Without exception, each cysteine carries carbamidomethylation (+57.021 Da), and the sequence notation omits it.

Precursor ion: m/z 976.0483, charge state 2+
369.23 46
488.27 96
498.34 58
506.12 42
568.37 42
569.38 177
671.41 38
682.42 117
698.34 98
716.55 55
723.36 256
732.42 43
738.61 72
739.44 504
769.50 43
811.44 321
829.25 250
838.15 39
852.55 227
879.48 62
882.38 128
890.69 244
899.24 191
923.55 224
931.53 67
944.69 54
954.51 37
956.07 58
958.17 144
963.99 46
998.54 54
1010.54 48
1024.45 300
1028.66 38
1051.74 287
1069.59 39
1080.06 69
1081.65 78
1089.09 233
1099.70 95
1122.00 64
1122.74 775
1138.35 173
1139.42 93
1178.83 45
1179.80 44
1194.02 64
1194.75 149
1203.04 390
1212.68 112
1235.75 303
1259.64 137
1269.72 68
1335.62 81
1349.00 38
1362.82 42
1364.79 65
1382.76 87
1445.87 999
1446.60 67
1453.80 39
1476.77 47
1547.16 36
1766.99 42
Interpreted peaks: 369.23 (y3 +AIR(+10)); 498.34 (y4 +E); 569.38 (y5 +A); 682.42 (y6 +L); 739.44 (y7 +G); 852.55 (y8 +I); 923.55 (y9 +A); 1051.74 (y10 +Q); 1122.74 (y11 +A); 1235.75 (y12 +I); 1445.87 (y14 +PL); 723.36 (y14 2+); 838.15 (y17 2+ +AGT); 506.12 (b5); 716.55 (b7 +PL); 1028.66 (b10 +IAQ); 1099.70 (b11 +A); 1212.68 (b12 +I); 1269.72 (b13 +G); 1382.76 (b14 +L); 1453.80 (b15 +A); 1766.99 (b18 +EAI); 488.27 (b5-H2O); 698.34 (b7-H2O); 811.44 (b8-H2O); 882.38 (b9-H2O); 1010.54 (b10-H2O); 1081.65 (b11-H2O); 1194.75 (b12-H2O); 1364.79 (b14-H2O)
Likeliest peptide: FEAGTPLIAQAIGLAEAIR(+10)
How sure: 99%
Other candidates: -
PTMs: a heavy SILAC label on R19
Elemental formula: C82[13C]6H145N19[15N]4O26
Calculated monoisotopic mass: 1950.0814 Da
Share of listed intensity explained: 62%
Bonds covered: 13 of 18
From protein: Probable cysteine desulfurase (csd, P63518)
Position in protein: 276-294
Species: Staphylococcus aureus

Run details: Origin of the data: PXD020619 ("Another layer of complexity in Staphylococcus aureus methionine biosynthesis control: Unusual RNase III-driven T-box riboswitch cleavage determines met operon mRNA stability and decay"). This sample is of Staphylococcus aureus subsp. aureus str. Newman origin. Digestion of the proteins employed trypsin. MS2 resolution: low (0.5 m/z tolerance).